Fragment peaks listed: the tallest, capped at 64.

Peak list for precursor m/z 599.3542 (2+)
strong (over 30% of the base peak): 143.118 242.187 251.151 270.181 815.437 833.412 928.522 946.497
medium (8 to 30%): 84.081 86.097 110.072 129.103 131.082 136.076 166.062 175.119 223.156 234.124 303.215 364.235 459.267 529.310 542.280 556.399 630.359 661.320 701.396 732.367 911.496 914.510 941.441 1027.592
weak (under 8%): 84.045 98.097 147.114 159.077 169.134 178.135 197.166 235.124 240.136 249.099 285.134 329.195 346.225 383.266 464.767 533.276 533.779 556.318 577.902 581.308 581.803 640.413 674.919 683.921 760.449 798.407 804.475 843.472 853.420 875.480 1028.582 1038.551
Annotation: y1 = 175.12 | y2 = 303.22 | y4 = 529.31 | y5 = 630.36 | y6 = 701.40 | y7 = 815.44 | y8 = 928.52 | y8^2 = 464.77 | y9 = 1027.59 | b2 = 270.18 | b3 = 383.27 | y7-17 = 798.41 | y8-17 = 911.50 | a1 = 143.12 | a2 = 242.19 | imm E-18 = 84.05 | imm K-17 = 84.08 | imm L/I = 86.10
Best hit: [Carbamidomethyl]-IVLNATPEKR 45%; [Carbamidomethyl]-LVLNATPEKR 45%

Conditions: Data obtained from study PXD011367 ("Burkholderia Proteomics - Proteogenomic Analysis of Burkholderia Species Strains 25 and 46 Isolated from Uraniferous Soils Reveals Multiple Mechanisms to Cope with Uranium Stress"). Organism(s): Burkholderia sp. H5.7(2011). Sample conditions: strain: SRS-46; genome: SAMN08567954; material: cells; treatment: untreated (no uranium); dose: 0 µM uranium; time: 1 day; medium: 4 M medium with 0.04% yeast extract. Digestion was done with trypsin. The data come from Q Exactive.